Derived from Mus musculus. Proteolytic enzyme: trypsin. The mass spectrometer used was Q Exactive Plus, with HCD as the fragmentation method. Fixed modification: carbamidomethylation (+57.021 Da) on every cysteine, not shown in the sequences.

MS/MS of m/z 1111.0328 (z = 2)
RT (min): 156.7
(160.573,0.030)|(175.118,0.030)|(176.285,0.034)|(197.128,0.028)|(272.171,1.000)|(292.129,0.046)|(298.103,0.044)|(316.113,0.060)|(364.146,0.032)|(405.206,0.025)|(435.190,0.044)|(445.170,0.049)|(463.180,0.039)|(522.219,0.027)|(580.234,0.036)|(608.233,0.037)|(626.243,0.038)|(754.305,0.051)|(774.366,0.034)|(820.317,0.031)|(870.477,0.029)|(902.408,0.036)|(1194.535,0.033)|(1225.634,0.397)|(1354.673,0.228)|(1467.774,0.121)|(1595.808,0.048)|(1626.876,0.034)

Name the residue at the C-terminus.
That is arginine (R).

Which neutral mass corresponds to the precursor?
Taking the proton mass 1.00728 off the m/z and then multiplying by 2 gives 2220.051 Da.

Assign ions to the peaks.
| m/z | ion |
|---|---|
| 272.171 | y2 |
| 1225.634 | y10 |
| 1354.673 | y11 |
| 1467.774 | y12 |
| 316.113 | b3 |
| 754.305 | b6 |
| 445.170 | b4-H2O |
| 1595.808 | y13 |
| 292.129 | int. YQ |
| 298.103 | b3-H2O |
| 435.190 | a4 |
| 463.180 | b4 |
| 626.243 | b5 |
| 608.233 | b5-H2O |
| 902.408 | y7 |
| 175.118 | y1 |

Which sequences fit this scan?
EADFYQIEPLIQCLNDPR (confident)